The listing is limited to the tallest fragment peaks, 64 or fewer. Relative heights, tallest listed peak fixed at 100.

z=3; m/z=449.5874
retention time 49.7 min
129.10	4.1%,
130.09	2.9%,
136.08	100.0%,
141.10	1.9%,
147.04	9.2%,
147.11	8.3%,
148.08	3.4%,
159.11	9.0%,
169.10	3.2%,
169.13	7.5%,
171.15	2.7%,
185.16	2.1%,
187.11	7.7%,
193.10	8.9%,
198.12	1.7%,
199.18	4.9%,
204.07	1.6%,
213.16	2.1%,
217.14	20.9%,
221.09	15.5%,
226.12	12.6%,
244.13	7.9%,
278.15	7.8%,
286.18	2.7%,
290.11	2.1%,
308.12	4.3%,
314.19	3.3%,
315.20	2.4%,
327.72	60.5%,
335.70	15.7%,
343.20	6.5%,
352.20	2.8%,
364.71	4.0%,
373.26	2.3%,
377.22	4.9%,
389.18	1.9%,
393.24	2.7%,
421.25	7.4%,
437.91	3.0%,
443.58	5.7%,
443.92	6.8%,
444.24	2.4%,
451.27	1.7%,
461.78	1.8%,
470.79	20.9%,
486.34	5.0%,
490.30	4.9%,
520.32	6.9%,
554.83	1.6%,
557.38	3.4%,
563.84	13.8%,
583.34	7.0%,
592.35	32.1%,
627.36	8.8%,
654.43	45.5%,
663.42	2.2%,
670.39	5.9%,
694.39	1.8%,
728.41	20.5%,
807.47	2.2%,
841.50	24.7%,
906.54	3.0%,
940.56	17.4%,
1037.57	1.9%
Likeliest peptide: YGSVVLTHIVMK - near certain
Bond coverage: 11 of 11
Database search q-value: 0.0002
Protein: Large ribosomal subunit protein eL14 (rpl14, O94238)
Residues: 53-64
Protein's organism: Schizosaccharomyces pombe
Measured neutral mass: 1345.740 Da
Stretches of unproven order: none
Assignments: 147.11 [y1], 278.15 [y2], 377.22 [y3], 490.30 [y4], 627.36 [y5], 314.19 [y5(2+)], 728.41 [y6], 364.71 [y6(2+)], 841.50 [y7], 421.25 [y7(2+)], 940.56 [y8], 470.79 [y8(2+)], 520.32 [y9(2+)], 563.84 [y10(2+)], 592.35 [y11(2+)], 221.09 [b2], 308.12 [b3], 129.10 [y1-18], 130.09 [y1-17], 461.78 [y8-18(2+)], 554.83 [y10-18(2+)], 583.34 [y11-18(2+)], 290.11 [b3-18], 389.18 [b4-18], 193.10 [a2], 443.58 [precursor-18(3+)], 443.92 [precursor-17(3+)], 159.11 [SV-28 internal], 169.10 [SV-18 internal], 185.16 [VL-28 internal], 187.11 [SV internal], 213.16 [VL internal], 226.12 [GSV-18 internal], 244.13 [GSV internal], 286.18 [SVV internal], 343.20 [GSVV internal], 352.20 [LTH internal], 451.27 [VLTH internal], 136.08 [immonium Y]

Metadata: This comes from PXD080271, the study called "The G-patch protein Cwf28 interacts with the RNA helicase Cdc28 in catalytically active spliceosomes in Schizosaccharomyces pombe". Sample: Schizosaccharomyces pombe. Recorded for this sample: strain: h- cwf28-TAP::KanMX4; genotype: Cwf28 C-terminally TAP-tagged; material: tandem affinity purification eluate from cells; treatment: bait: Cwf28-TAP; medium: YE + 5S, 32 °C; extract: tandem affinity purification, tryptic digest. Digest: trypsin. Instrument: LTQ Orbitrap Elite, HCD.